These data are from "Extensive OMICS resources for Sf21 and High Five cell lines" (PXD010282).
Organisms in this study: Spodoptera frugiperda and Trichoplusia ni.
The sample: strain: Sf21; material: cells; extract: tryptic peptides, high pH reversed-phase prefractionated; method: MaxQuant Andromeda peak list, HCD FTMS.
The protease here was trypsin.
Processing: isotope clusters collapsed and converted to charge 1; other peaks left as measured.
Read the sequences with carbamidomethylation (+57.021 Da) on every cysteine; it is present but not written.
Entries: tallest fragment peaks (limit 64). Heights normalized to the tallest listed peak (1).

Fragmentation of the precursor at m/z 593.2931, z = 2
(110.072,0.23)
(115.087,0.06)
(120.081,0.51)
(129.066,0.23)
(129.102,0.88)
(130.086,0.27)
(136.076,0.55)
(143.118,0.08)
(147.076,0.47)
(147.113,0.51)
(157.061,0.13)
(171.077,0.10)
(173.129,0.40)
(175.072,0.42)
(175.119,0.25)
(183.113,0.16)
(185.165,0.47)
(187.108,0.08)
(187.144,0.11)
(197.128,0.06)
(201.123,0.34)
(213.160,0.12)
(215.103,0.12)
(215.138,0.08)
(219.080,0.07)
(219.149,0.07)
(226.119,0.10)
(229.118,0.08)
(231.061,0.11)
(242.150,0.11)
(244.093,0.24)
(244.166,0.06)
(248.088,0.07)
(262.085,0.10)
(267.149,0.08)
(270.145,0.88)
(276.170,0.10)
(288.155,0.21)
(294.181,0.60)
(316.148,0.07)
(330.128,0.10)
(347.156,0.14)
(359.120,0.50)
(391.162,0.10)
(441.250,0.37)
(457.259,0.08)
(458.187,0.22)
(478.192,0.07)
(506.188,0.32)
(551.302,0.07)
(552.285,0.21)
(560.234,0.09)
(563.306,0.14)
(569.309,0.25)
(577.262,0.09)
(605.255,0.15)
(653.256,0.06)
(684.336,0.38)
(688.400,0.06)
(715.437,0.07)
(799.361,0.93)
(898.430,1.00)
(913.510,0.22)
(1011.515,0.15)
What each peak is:
120.08 → imm F
129.10 → y1-H2O
130.09 → y1-NH3
147.08 → a2
147.11 → y1
157.06 → b2-H2O
173.13 → internal-SI-CO
175.07 → b2
183.11 → internal-SI-H2O
185.17 → internal-IV-CO
187.11 → internal-VD-CO
201.12 → internal-SI
213.16 → internal-IV
215.10 → internal-VD
231.06 → internal-DD
244.09 → internal-DQ
270.15 → b3-H2O
276.17 → y2-H2O
288.16 → b3
294.18 → y2
330.13 → internal-VDD
359.12 → internal-DDQ
391.16 → internal-DQF
441.25 → y3
458.19 → internal-VDDQ
506.19 → internal-DDQF
551.30 → y4-H2O
552.29 → y4-NH3
569.31 → y4
684.34 → y5
799.36 → y6
898.43 → y7
1011.52 → y8
ID: SSIVDDQFFK [0.99]
PTMs: none; Formula: C54H80N12O18; Monoisotopic mass: 1184.5714 Da; Taxon: Spodoptera frugiperda